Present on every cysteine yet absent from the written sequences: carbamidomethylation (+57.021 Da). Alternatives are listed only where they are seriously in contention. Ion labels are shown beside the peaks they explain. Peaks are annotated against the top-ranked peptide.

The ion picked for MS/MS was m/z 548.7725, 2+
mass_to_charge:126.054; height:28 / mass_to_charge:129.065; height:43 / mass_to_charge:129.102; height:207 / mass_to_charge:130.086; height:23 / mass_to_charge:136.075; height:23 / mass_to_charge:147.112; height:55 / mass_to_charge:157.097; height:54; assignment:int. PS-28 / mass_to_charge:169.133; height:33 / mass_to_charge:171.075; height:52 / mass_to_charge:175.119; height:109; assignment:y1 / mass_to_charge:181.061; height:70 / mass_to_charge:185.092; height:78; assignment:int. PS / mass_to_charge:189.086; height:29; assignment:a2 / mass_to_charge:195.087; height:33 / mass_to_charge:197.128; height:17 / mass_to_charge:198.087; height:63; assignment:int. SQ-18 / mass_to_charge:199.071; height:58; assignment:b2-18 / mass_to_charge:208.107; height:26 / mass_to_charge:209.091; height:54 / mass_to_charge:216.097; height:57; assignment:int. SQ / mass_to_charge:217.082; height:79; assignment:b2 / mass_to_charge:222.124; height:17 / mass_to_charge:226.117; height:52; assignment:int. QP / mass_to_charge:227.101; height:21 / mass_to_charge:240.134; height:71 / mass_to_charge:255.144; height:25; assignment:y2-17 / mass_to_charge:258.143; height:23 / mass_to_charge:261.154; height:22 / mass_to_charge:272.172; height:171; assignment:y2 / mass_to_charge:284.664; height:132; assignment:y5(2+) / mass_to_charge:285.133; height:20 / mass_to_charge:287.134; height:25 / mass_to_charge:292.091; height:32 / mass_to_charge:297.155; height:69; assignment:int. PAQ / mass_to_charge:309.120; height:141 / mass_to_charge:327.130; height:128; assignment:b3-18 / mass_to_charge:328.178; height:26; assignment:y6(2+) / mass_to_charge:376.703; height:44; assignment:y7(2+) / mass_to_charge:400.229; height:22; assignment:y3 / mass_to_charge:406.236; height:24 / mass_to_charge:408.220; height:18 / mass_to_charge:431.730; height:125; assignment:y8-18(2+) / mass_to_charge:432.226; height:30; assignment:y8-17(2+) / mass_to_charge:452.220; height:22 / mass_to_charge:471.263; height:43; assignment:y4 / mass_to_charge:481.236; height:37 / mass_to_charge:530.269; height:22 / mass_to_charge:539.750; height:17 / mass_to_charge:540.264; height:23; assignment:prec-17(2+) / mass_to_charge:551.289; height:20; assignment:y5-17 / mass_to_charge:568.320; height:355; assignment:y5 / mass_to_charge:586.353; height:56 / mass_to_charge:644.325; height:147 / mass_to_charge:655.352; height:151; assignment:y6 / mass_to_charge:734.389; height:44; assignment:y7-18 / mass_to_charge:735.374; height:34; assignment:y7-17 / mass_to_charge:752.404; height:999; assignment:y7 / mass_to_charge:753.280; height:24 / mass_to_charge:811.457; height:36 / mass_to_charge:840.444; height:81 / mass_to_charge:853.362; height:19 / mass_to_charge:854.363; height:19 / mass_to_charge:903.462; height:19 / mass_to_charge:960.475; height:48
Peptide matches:
1. ESQPSPAQPR (0.99)
Formula: C45H73N15O17 | Explained intensity: 65% | Bond coverage: 8 of 9 | Source protein: F-box only protein 31 (FBXO31, Q5XUX0) | Observed mass: 1095.530 Da | Order taken from the database: E1-S2

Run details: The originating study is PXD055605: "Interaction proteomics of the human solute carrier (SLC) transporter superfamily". Source species: Homo sapiens. Sample details: strain: HEK 293 Jump In T-REx; material: cells; genotype: overexpression of strep-HA-tagged SLC15A3; treatment: doxycycline induction; dose: 1 µg/mL doxycycline; time: 24 h induction; medium: high-glucose DMEM with 10% FBS; extract: StrepTactin affinity purification. Protease: trypsin. Instrument: Q Exactive (fragmentation by HCD).